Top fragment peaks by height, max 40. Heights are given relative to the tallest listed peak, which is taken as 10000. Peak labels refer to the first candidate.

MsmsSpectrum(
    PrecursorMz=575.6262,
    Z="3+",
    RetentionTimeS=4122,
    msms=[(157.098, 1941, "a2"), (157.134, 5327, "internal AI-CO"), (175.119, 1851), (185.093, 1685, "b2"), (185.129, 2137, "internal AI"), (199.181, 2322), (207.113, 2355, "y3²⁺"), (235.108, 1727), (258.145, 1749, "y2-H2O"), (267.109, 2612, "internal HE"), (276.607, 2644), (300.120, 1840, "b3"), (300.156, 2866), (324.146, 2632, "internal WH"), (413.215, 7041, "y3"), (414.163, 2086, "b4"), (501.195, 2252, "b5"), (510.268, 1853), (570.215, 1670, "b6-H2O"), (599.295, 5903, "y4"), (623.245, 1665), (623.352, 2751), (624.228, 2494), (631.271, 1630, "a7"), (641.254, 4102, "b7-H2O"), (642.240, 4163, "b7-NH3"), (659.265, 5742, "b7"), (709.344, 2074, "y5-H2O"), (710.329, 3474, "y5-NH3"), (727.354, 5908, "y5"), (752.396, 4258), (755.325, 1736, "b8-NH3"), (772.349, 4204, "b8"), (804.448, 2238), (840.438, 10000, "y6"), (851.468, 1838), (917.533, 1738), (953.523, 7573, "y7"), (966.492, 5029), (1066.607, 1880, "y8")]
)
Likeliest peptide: PSDNSSAILLQWHEK
Estimated probability: 99%
Modified residues: none
Elemental formula: C76H117N21O25
Theoretical neutral mass: 1723.8529 Da
Mass error: +2.2 ppm
Share of listed intensity explained: 73%
Cleavages seen: 10 of 14
Taxon: Danio rerio
Precursor neutral mass: 1723.857 Da

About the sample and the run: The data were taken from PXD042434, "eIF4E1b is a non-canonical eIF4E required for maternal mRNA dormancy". Species of origin: Danio rerio. The peptides result from digestion with trypsin. Which fragmentation method? HCD.